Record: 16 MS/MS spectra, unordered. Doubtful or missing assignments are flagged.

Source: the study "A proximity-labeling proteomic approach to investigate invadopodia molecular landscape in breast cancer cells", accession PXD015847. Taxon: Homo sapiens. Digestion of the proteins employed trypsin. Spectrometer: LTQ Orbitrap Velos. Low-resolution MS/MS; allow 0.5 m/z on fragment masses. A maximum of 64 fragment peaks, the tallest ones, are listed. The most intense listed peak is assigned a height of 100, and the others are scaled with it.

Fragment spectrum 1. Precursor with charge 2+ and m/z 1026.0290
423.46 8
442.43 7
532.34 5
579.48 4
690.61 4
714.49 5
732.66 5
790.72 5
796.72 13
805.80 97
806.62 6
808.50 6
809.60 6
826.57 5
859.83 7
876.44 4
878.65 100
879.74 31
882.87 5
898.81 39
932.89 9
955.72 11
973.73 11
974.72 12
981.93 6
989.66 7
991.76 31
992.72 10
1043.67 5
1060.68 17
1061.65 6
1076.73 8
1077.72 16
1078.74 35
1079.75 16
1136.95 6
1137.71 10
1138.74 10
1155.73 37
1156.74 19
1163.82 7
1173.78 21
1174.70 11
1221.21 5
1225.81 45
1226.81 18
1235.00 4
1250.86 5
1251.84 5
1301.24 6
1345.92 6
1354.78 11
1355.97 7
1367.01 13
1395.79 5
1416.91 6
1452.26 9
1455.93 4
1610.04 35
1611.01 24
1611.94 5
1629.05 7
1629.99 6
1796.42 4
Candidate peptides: {"[Acetyl]-VNWPGTEFSLPTTGVLYK": "70%"}
Fragment matches:
* 423.46 = y3
* 442.43 = b3
* 796.72 = y15-H2O^2
* 805.80 = y15^2
* 808.50 = b7-H2O
* 809.60 = b7-NH3
* 826.57 = b7
* 878.65 = y8
* 879.74 = y8+i
* 898.81 = y16^2
* 955.72 = y17^2 or b8-H2O
* 973.73 = y9-H2O or b8
* 974.72 = y9-NH3
* 991.76 = y9
* 992.72 = y9+i
* 1043.67 = b9-NH3
* 1060.68 = b9
* 1061.65 = b9+i
* 1078.74 = y10
* 1079.75 = y10+i
* 1155.73 = b10-H2O
* 1156.74 = b10-H2O+i
* 1173.78 = b10
* 1174.70 = b10+i
* 1225.81 = y11
* 1226.81 = y11+i
* 1354.78 = b12-NH3 or y12
* 1610.04 = y15
* 1611.01 = y15+i
* 1629.05 = b15
* 1629.99 = b15+i

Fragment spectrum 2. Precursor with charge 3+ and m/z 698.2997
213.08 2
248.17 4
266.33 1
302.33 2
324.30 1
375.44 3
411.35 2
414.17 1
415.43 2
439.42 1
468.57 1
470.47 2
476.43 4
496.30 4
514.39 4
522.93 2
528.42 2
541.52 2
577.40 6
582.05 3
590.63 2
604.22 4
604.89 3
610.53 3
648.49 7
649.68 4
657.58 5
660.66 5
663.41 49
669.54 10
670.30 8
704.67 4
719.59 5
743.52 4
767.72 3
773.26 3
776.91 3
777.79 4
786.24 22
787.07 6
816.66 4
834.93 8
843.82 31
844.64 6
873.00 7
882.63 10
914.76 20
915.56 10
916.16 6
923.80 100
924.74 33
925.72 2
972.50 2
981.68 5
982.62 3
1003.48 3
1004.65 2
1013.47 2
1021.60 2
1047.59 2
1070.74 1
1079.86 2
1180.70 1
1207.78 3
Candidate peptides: {"SC[Carbamidomethyl]C[Carbamidomethyl]DYSLH[Carbamidomethyl]VDISEWHK": "50%", "SC[Carbamidomethyl]C[Carbamidomethyl]DYSLHVDISE[Carbamidomethyl]WHK": "15%"}
Fragment matches, taking the likeliest candidate:
* 248.17 = b2
* 604.22 = y9^2
* 663.41 = y15-H2O^3
* 669.54 = y15^3
* 773.26 = b6
* 786.24 = y12^2
* 843.82 = y13^2
* 923.80 = y14^2
* 1003.48 = y15^2
* 1013.47 = y8
* 1207.78 = y9

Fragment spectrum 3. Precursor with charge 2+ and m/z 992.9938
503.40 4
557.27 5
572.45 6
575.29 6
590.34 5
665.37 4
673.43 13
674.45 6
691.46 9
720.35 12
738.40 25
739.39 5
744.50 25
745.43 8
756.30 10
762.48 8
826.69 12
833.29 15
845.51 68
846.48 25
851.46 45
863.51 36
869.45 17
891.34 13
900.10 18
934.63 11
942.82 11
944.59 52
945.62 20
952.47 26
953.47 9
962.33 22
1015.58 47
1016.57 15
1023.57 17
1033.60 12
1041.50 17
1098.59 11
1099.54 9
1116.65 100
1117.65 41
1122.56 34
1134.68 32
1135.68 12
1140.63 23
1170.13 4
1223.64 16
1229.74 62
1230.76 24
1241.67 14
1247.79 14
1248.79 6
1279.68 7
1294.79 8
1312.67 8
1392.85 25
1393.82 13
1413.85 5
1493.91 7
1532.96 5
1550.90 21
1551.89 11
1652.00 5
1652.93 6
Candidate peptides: {"GEFTGTYITAVTATS[Dehydrated]NEIK": "50%", "GEFTGTYITAVTAT[Dehydrated]SNEIK": "25%", "GEFTGTYITAVTATSNE[Dehydrated]IK": "10%"}
Organism: Gallus gallus
Fragment matches, taking the likeliest candidate:
* 503.40 = y4
* 572.45 = y5
* 575.29 = b6-H2O
* 673.43 = y6
* 674.45 = y6+i
* 738.40 = b7-H2O
* 744.50 = y7
* 745.43 = y7+i
* 756.30 = b7
* 826.69 = y16^2
* 845.51 = y8
* 846.48 = y8+i
* 851.46 = b8-H2O
* 869.45 = b8
* 900.10 = y17^2
* 944.59 = y9
* 945.62 = y9+i
* 952.47 = b9-H2O
* 953.47 = b9-H2O+i
* 1015.58 = y10
* 1016.57 = y10+i
* 1023.57 = b10-H2O
* 1041.50 = b10
* 1098.59 = y11-H2O
* 1099.54 = y11-H2O+i
* 1116.65 = y11
* 1117.65 = y11+i
* 1122.56 = b11-H2O
* 1140.63 = b11
* 1223.64 = b12-H2O
* 1229.74 = y12
* 1230.76 = y12+i
* 1241.67 = b12
* 1294.79 = b13-H2O
* 1312.67 = b13
* 1392.85 = y13
* 1393.82 = y13+i
* 1413.85 = b14
* 1493.91 = y14
* 1532.96 = y15-H2O
* 1550.90 = y15
* 1551.89 = y15+i
* 1652.00 = y16
* 1652.93 = y16+i

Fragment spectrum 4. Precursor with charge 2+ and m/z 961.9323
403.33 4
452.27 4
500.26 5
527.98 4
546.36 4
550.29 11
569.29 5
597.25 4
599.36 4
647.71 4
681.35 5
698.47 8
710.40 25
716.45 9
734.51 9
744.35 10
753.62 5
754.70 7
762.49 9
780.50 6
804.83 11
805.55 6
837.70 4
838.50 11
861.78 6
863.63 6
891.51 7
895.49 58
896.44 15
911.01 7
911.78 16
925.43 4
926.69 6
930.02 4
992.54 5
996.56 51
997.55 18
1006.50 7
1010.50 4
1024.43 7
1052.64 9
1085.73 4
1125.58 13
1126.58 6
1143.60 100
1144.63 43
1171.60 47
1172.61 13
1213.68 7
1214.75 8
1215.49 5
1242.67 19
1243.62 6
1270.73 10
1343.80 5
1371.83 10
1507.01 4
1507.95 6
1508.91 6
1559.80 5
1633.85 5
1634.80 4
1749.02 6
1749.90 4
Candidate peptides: {"[Formyl]-FSESTTVFTGQC[Carbamidomethyl]FIDR": "25%", "FSES[Formyl]TTVFTGQC[Carbamidomethyl]FIDR": "20%", "FSEST[Formyl]TVFTGQC[Carbamidomethyl]FIDR": "20%", "FSESTT[Formyl]VFTGQC[Carbamidomethyl]FIDR": "15%"}
Fragment matches, taking the likeliest candidate:
* 403.33 = y3
* 550.29 = y4
* 681.35 = b6
* 710.40 = y5
* 762.49 = b7-H2O
* 780.50 = b7
* 838.50 = y6
* 895.49 = y7
* 896.44 = y7+i
* 996.56 = y8
* 997.55 = y8+i
* 1010.50 = b9-H2O
* 1125.58 = y9-H2O
* 1143.60 = y9
* 1144.63 = y9+i
* 1213.68 = b11
* 1242.67 = y10
* 1243.62 = y10+i
* 1343.80 = y11
* 1633.85 = b14
* 1634.80 = b14+i

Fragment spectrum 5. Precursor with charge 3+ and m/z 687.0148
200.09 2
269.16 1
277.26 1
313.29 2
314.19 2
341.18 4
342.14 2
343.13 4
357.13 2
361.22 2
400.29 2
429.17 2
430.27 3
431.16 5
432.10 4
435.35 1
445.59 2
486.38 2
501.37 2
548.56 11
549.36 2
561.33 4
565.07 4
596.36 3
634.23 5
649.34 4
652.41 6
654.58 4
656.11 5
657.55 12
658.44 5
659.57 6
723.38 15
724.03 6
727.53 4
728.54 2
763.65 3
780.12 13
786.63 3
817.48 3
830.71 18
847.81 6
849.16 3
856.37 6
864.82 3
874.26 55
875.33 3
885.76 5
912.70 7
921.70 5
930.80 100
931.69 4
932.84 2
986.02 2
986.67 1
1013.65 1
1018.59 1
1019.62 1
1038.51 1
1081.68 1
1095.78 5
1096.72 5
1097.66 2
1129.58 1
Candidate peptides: {"AQLSTILEEEKAQQEE[Carbamidomethyl]R": "60%", "AQLSTILEEEKAQQE[Carbamidomethyl]ER": "5%"}
Fragment matches, taking the likeliest candidate:
* 200.09 = b2
* 313.29 = b3
* 343.13 = y2-H2O
* 596.36 = b6-H2O
* 657.55 = b12^2
* 723.38 = y11^2
* 727.53 = b7
* 728.54 = b7+i
* 780.12 = y12^2
* 817.48 = y6
* 830.71 = y13^2
* 856.37 = b8
* 874.26 = y14^2
* 930.80 = y15^2

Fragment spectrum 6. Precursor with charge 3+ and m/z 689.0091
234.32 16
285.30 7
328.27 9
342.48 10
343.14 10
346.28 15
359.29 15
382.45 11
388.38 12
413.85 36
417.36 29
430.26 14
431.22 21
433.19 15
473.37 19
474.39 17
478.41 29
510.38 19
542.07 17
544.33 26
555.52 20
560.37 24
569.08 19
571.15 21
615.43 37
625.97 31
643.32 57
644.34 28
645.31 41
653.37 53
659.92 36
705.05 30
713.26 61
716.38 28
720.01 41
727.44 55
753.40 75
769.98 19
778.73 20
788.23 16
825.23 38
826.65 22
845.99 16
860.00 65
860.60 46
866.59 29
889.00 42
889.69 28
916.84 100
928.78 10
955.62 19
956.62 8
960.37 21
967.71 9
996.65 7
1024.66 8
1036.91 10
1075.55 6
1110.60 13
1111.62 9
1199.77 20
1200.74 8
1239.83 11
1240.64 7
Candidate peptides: {"[Acetyl]-VFGAPNVVEDEIDQYLSK": "80%"}
Fragment matches:
* 234.32 = y2
* 328.27 = b3-H2O
* 346.28 = b3
* 417.36 = b4
* 478.41 = b9^2
* 510.38 = y4
* 727.44 = b7
* 753.40 = y6
* 778.73 = b14^2
* 825.23 = y14^2
* 826.65 = b8
* 860.00 = b15^2
* 860.60 = y15^2
* 866.59 = y7
* 889.00 = y16^2
* 916.84 = b16^2
* 955.62 = b9
* 956.62 = b9+i
* 960.37 = b17^2
* 1110.60 = y9
* 1111.62 = y9+i
* 1199.77 = b11
* 1200.74 = b11+i
* 1239.83 = y10
* 1240.64 = y10+i

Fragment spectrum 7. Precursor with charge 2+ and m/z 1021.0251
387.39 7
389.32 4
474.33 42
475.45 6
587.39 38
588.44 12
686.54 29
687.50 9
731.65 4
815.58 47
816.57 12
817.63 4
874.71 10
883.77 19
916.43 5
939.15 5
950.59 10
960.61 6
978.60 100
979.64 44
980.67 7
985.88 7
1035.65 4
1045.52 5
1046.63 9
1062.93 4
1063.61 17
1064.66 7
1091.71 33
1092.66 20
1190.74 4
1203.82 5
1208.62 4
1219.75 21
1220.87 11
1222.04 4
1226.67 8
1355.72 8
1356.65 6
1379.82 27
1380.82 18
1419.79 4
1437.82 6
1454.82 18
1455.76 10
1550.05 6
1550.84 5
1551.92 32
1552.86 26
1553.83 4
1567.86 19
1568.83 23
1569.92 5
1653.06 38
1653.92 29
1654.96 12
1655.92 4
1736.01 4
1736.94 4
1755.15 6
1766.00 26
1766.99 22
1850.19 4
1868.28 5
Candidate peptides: {"FQLTD[Carbamidomethyl]C[Carbamidomethyl]QIYEVLSVIR": "90%"}
Precursor error: +0.3 ppm
Organism: Homo sapiens
Fragment matches:
* 387.39 = y3
* 389.32 = b3
* 474.33 = y4
* 475.45 = y4+i
* 587.39 = y5
* 588.44 = y5+i
* 686.54 = y6
* 687.50 = y6+i
* 815.58 = y7
* 816.57 = y7+i
* 874.71 = y14-H2O^2
* 883.77 = y14^2
* 950.59 = b7
* 960.61 = y8-H2O
* 978.60 = y8
* 979.64 = y8+i
* 1035.65 = a8
* 1045.52 = b8-H2O
* 1046.63 = b8-NH3
* 1063.61 = b8
* 1064.66 = b8+i
* 1091.71 = y9
* 1092.66 = y9+i
* 1208.62 = b9-H2O
* 1219.75 = y10
* 1220.87 = y10+i
* 1226.67 = b9
* 1355.72 = b10
* 1356.65 = b10+i
* 1379.82 = y11
* 1380.82 = y11+i
* 1437.82 = b11-NH3
* 1454.82 = b11
* 1455.76 = b11+i
* 1551.92 = y12
* 1552.86 = y12+i
* 1567.86 = b12
* 1568.83 = b12+i
* 1653.06 = y13
* 1653.92 = y13+i
* 1736.01 = b14-H2O
* 1766.00 = y14
* 1766.99 = y14+i

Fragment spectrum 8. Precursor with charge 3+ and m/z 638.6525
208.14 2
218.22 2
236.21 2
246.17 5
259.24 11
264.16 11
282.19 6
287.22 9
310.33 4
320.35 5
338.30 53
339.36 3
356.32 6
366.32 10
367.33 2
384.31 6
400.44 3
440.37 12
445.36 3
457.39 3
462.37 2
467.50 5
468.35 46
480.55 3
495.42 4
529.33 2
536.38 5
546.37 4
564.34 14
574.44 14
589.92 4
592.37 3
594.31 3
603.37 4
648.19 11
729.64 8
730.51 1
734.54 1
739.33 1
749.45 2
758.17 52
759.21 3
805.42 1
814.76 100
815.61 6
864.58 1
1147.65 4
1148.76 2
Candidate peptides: {"[Delta:H(2)C(2)]-FLLGYFPWDSTKEER": "70%"}
Fragment matches:
* 259.24 = a2
* 287.22 = b2
* 366.32 = y6-H2O^2
* 400.44 = b3
* 457.39 = b4
* 574.44 = y9^2 or b9-H2O^2
* 592.37 = a5
* 648.19 = y10^2
* 729.64 = y11^2
* 758.17 = y12^2
* 814.76 = y13^2

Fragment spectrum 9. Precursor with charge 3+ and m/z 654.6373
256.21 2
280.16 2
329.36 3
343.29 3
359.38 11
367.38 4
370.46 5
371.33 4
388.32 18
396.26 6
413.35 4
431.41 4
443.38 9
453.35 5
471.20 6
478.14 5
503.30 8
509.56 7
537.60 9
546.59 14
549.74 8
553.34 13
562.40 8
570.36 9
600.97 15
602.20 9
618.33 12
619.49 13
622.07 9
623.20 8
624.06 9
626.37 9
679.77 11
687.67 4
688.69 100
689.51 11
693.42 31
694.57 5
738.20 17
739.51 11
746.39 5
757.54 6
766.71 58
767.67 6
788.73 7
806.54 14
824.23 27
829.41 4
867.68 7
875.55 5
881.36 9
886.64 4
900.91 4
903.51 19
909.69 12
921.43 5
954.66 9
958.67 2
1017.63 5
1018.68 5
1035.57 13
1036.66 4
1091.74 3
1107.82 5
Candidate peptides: {"GSGNN[Deamidated]GVGNIHSGAWGHPSR": "75%", "GSGNNGVGN[Deamidated]IHSGAWGHPSR": "5%"}
Organism: Homo sapiens
Fragment matches, taking the likeliest candidate:
* 359.38 = y3
* 370.46 = y6^2
* 413.35 = b5-H2O
* 431.41 = b5
* 471.20 = b6-NH3
* 537.60 = y10-H2O^2
* 546.59 = y10^2
* 553.34 = y5
* 570.36 = b7-NH3
* 626.37 = b8-H2O
* 688.69 = y13^2
* 738.20 = y14^2
* 739.51 = y6
* 766.71 = y15^2
* 824.23 = y16^2
* 867.68 = y8
* 881.36 = y17^2
* 909.69 = y18^2
* 954.66 = y9
* 1091.74 = y10

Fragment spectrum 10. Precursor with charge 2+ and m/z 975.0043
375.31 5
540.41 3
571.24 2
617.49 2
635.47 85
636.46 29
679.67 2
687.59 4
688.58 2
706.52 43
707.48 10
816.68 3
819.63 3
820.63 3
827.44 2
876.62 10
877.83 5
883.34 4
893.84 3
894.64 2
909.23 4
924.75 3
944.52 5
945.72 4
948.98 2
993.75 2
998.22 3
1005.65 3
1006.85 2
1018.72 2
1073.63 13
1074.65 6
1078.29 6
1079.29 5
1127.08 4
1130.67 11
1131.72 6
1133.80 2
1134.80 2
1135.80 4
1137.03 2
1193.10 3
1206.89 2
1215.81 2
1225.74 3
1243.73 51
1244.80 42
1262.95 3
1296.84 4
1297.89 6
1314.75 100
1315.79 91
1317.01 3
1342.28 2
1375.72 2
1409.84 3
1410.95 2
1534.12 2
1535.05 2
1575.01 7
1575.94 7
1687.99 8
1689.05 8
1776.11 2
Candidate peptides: {"[Acetyl]-AALELFEQEGLAPYLSR": "90%"}
Precursor error: -0.1 ppm
Organism: Escherichia coli
Fragment matches:
* 375.31 = y3
* 540.41 = b5
* 617.49 = y5-H2O
* 635.47 = y5
* 636.46 = y5+i
* 687.59 = b6
* 706.52 = y6
* 707.48 = y6+i
* 819.63 = y7
* 876.62 = y8
* 944.52 = b8
* 945.72 = b8+i
* 1005.65 = y9
* 1006.85 = y9+i
* 1073.63 = b9
* 1074.65 = b9+i
* 1130.67 = b10
* 1131.72 = b10+i
* 1133.80 = y10
* 1215.81 = a11
* 1225.74 = b11-H2O
* 1243.73 = b11
* 1244.80 = b11+i
* 1296.84 = b12-H2O
* 1314.75 = b12
* 1315.79 = b12+i
* 1409.84 = y12
* 1410.95 = y12+i
* 1575.01 = b14
* 1575.94 = b14+i
* 1687.99 = b15
* 1689.05 = b15+i

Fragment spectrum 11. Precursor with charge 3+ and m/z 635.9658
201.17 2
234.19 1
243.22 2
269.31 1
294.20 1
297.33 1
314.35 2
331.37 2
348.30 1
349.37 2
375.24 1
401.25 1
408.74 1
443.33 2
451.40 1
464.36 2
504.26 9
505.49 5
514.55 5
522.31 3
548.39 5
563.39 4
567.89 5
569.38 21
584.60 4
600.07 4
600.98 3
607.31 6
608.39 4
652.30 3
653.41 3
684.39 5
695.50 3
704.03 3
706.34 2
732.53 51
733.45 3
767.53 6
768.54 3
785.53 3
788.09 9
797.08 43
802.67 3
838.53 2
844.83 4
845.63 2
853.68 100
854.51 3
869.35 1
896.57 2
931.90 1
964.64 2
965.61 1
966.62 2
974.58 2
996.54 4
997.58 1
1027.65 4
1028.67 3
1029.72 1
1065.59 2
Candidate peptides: {"SLLEGQ[Deamidated]EDHYNNLSASK": "65%", "SLLEGQEDHYNN[Deamidated]LSASK": "15%", "SLLEGQEDHYN[Deamidated]NLSASK": "15%"}
Organism: Homo sapiens
Fragment matches, taking the likeliest candidate:
* 201.17 = b2
* 314.35 = b3
* 443.33 = b4
* 569.38 = y15^3
* 704.03 = y12^2
* 732.53 = y13^2
* 788.09 = y14-H2O^2
* 797.08 = y14^2
* 853.68 = y15^2

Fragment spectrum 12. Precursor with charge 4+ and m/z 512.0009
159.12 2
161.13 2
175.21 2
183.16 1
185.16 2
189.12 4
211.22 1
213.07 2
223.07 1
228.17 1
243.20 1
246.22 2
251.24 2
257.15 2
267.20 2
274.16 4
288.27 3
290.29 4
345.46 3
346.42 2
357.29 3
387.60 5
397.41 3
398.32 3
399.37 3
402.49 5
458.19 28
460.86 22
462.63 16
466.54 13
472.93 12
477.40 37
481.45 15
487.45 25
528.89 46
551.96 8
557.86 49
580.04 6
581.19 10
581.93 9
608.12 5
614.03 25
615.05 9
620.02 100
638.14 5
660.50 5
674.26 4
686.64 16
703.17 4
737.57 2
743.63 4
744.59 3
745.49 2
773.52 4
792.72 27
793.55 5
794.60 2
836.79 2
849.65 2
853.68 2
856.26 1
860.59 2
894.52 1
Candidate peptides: {"STWSPDPIGHNPTH[Carbamidomethyl]LSNK": "40%", "STWSPDPIGH[Carbamidomethyl]NPTHLSNK": "30%"}
Fragment matches, taking the likeliest candidate:
* 189.12 = b2
* 458.19 = y12^3
* 528.89 = y14^3 or b14^3
* 551.96 = y15-H2O^3 or y15-NH3^3
* 557.86 = y15^3
* 581.19 = y10^2
* 620.02 = y16^3
* 674.26 = b6
* 686.64 = y12^2
* 792.72 = y14^2 or b14^2
* 849.65 = b15^2

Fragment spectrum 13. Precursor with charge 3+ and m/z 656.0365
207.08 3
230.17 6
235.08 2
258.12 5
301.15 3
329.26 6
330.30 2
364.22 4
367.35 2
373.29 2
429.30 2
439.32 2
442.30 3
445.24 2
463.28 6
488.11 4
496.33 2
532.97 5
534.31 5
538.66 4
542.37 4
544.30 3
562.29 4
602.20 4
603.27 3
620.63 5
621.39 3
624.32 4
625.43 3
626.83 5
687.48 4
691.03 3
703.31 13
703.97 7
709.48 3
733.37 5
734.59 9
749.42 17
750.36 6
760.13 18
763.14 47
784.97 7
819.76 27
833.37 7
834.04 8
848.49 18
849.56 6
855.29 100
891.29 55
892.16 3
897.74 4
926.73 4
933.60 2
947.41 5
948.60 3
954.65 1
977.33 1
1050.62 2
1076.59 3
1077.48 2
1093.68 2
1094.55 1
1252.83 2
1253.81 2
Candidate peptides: {"[Carbamidomethyl]-SIAIGSQPVLTVGTTHISK": "35%"}
Fragment matches:
* 230.17 = a2
* 258.12 = b2
* 301.15 = a3
* 442.30 = b4
* 626.83 = y12^2
* 691.03 = y13^2
* 734.59 = y14^2
* 763.14 = y15^2
* 819.76 = y16^2
* 855.29 = y17^2
* 1252.83 = y12

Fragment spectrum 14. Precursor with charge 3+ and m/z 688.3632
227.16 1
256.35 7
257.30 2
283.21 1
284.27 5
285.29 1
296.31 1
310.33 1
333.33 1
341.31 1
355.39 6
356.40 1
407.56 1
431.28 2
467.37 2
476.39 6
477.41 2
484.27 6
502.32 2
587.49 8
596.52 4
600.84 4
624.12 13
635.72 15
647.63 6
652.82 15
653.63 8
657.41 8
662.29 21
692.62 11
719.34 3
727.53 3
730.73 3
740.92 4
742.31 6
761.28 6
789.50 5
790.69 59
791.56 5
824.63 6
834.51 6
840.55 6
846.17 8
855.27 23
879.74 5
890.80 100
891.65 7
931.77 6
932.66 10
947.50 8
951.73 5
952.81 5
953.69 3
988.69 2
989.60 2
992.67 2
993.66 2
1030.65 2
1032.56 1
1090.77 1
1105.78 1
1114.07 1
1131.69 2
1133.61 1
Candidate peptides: {"[Carbamidomethyl]-LLAEPVPGIKAEPDESNAR": "40%"}
Fragment matches:
* 256.35 = a2
* 284.27 = b2
* 355.39 = b3
* 356.40 = b3+i
* 484.27 = b4
* 662.29 = b6-H2O
* 692.62 = y13^2
* 790.69 = y15^2
* 834.51 = b8
* 846.17 = y16-H2O^2
* 855.27 = y16^2
* 890.80 = y17^2
* 947.50 = b9

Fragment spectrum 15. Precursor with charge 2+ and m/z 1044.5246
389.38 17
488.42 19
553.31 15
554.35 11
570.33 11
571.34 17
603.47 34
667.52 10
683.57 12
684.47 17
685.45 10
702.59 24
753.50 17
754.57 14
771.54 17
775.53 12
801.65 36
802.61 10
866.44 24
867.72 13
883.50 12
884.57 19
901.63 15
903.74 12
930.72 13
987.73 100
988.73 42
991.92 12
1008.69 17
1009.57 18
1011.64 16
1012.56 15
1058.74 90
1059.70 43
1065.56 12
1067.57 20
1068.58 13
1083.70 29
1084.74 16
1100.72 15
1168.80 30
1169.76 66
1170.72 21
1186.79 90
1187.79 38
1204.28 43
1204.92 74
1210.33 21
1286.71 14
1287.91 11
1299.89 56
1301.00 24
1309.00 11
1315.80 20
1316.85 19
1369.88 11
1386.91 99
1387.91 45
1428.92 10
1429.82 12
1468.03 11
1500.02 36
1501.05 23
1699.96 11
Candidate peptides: {"QENSELSLQAGEVVDVIEK via the M+1 peak": "85%"}
Organism: Homo sapiens
Fragment matches:
* 389.38 = y3
* 488.42 = y4
* 570.33 = b5-H2O
* 571.34 = b5-NH3
* 603.47 = y5
* 683.57 = b6-H2O
* 684.47 = b6-NH3
* 702.59 = y6
* 771.54 = b7-NH3
* 801.65 = y7
* 802.61 = y7+i
* 883.50 = b8-H2O
* 884.57 = b8-NH3
* 901.63 = b8
* 930.72 = y8
* 987.73 = y9
* 988.73 = y9+i
* 1011.64 = b9-H2O
* 1058.74 = y10
* 1059.70 = y10+i
* 1083.70 = b10-NH3
* 1084.74 = b10-NH3+i
* 1100.72 = b10
* 1168.80 = y11-H2O
* 1169.76 = y11-NH3
* 1170.72 = y11-NH3+i
* 1186.79 = y11
* 1187.79 = y11+i
* 1286.71 = b12
* 1299.89 = y12
* 1301.00 = y12+i
* 1369.88 = y13-NH3
* 1386.91 = y13
* 1387.91 = y13+i
* 1500.02 = y14
* 1501.05 = y14+i

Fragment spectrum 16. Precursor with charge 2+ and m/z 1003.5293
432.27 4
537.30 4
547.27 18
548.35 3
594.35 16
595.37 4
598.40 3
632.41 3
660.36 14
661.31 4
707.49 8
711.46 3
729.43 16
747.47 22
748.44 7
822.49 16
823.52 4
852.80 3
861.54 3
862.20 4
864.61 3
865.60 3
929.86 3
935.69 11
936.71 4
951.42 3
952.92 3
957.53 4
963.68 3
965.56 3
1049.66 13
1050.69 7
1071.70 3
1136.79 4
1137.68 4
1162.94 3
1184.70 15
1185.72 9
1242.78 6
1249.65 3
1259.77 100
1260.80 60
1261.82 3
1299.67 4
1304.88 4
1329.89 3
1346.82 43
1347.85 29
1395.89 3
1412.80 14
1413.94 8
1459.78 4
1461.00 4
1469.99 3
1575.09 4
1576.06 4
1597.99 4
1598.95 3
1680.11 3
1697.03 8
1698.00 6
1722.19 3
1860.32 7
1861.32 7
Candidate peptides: {"[Acetyl]-LEFDLSPLNLDIGQVYK": "90%"}
Precursor error: +1.6 ppm
Organism: Homo sapiens
Fragment matches:
* 432.27 = b3
* 537.30 = y4
* 547.27 = b4
* 548.35 = b4+i
* 594.35 = y5
* 595.37 = y5+i
* 632.41 = a5
* 660.36 = b5
* 661.31 = b5+i
* 707.49 = y6
* 729.43 = b6-H2O
* 747.47 = b6
* 748.44 = b6+i
* 822.49 = y7
* 823.52 = y7+i
* 861.54 = y15^2
* 935.69 = y8
* 936.71 = y8+i
* 957.53 = b8
* 1049.66 = y9
* 1050.69 = y9+i
* 1071.70 = b9
* 1184.70 = b10
* 1185.72 = b10+i
* 1242.78 = y11-NH3
* 1259.77 = y11
* 1260.80 = y11+i
* 1299.67 = b11
* 1346.82 = y12
* 1347.85 = y12+i
* 1395.89 = b12-NH3
* 1412.80 = b12
* 1413.94 = b12+i
* 1459.78 = y13
* 1597.99 = b14
* 1598.95 = b14+i
* 1697.03 = b15
* 1698.00 = b15+i